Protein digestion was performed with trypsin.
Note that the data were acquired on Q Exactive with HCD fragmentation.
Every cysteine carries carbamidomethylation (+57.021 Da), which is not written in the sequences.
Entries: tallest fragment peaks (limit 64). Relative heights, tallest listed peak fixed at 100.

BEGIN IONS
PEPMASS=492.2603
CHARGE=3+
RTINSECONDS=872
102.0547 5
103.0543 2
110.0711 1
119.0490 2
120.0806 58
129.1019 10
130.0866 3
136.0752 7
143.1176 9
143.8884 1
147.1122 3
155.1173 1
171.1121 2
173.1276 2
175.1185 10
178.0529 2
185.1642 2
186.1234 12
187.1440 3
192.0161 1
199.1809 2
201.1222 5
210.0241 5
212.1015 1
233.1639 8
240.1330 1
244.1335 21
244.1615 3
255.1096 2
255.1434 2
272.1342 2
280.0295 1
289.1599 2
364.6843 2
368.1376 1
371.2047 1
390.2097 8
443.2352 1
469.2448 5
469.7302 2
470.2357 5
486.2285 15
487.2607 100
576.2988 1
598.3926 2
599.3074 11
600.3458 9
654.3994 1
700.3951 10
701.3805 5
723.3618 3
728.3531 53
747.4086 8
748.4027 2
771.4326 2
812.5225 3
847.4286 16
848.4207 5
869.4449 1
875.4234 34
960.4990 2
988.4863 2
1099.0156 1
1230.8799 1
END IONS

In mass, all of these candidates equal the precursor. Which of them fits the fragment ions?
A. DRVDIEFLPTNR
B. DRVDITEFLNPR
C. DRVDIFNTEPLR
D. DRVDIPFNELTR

A

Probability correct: 0.99
Ions assigned:
- 175.1185: y1+ +R
- 289.1599: y2+ +N
- 390.2097: y3+ +T
- 487.2607: y4+ +P
- 244.1335: y4++
- 600.3458: y5+ +L
- 747.4086: y6+ +F
- 272.1342: b2+ +DR
- 371.2047: b3+ +V
- 486.2285: b4+ +D
- 599.3074: b5+ +I
- 728.3531: b6+ +E
- 364.6843: b6++
- 875.4234: b7+ +F
- 469.2448: y4-H2O+
- 470.2357: y4-NH3+
- 255.1096: b2-NH3+
- 847.4286: a7+
- 102.0547: imm E
- 120.0806: imm F